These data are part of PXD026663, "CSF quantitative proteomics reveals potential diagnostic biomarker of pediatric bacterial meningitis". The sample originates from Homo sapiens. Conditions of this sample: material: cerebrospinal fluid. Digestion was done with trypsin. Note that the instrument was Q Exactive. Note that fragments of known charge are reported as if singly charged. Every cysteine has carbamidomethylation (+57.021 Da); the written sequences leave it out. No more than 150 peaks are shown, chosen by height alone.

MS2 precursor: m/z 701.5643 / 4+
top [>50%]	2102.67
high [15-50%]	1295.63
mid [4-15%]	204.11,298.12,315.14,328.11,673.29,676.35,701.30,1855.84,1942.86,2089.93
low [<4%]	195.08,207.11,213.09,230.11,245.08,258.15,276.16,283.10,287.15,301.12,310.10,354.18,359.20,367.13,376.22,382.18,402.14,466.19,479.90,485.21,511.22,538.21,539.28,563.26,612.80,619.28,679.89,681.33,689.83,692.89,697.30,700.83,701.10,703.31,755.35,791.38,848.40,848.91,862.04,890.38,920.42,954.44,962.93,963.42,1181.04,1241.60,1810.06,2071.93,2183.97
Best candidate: WQEGNVFSCSVMHEALHN[Deamidated]HYTQK - 85%
PTMs: deamidation on N18
Elemental formula: C122H175N35O38S2
Calculated mass: 2802.2279 Da
Precursor mass error: +0.1 ppm
Share of listed intensity explained: 29%
From protein: Immunoglobulin heavy constant gamma 4 (IGHG4, P01861)
Position in protein: 297-319
Species: Homo sapiens
Order not fixed by the main ion series: W1-Q2, E3-V6, S10-V11, E14-H17, T21-K23
Peak labels: 1942.86 y16; 2089.93 y17; 298.12 b2-NH3; 676.35 y5; 315.14 b2; 1855.84 y15; 689.83 y11^2; 848.40 y14^2; 791.38 y6; 697.30 y17^3; 283.10 int EGN-H2O; 2071.93 y17-H2O; 755.35 y12^2; 963.42 y16-H2O^2 iso1; 258.15 y2-NH3; 962.93 y16-H2O^2; 301.12 int EGN; 1241.60 y10; 612.80 y10-NH3^2; 681.33 y11-NH3^2; 539.28 y4; 376.22 y3; 619.28 y15^3; 287.15 a2